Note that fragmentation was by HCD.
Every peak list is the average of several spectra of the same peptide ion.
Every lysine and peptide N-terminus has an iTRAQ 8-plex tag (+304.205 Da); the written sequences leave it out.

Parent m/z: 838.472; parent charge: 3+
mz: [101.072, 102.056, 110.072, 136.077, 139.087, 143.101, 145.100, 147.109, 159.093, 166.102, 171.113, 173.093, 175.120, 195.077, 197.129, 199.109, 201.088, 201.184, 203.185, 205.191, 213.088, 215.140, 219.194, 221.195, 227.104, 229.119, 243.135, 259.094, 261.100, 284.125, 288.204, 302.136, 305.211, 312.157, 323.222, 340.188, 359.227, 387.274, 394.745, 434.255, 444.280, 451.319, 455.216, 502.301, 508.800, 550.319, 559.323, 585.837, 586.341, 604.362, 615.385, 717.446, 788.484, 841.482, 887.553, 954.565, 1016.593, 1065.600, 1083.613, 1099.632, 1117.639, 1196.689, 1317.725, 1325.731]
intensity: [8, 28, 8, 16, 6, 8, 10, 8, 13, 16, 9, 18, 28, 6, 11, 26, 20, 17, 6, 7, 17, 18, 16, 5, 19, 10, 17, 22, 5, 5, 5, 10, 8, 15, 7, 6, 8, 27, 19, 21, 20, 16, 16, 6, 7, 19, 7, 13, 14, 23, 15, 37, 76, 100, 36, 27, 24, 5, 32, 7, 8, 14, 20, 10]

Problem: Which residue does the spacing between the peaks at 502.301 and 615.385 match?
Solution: Here the gap is 113.084, a match for leucine or isoleucine (L/I) with its residue mass of 113.084.

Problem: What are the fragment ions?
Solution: 102.056 imm. E, 145.100 TA-CO internal, 171.113 LG internal, 173.093 TA internal, 175.120 y1+, 199.109 PE-CO internal, 201.088 AE internal, 215.140 EI-CO internal, 227.104 PE internal, 229.119 VE internal, 243.135 EI internal, 284.125 ETA-H2O internal, 288.204 y2+, 302.136 ETA internal, 305.211 intact tag, 340.188 ELP internal, 387.274 y3+, 434.255 b1+, 455.216 PELD internal, 502.301 y4+, 604.362 b3+, 615.385 y5+, 717.446 b4+, 788.484 b5+, 841.482 y7+, 887.553 b6+, 954.565 y8+, 1016.593 b7+, 1065.600 y9-H2O+, 1083.613 y9+, 1099.632 b8-H2O+, 1117.639 b8+, 1196.689 y10+, 1317.725 b10+, 1325.731 y11+

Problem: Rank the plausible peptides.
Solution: ELGLAVETAEIELPELDVLR (confidence 99%)

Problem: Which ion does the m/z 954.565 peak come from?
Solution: The peak at m/z 954.565 is assigned to y8+, which represents the last 8 residues (LPELDVLR), charge 1+.

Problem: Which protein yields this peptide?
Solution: Anaerobic glycerol-3-phosphate dehydrogenase subunit B (glpB, P13033), residues 161 to 180.

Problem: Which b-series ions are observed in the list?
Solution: b1, b3, b4, b5, b6, b7, b8 and b10.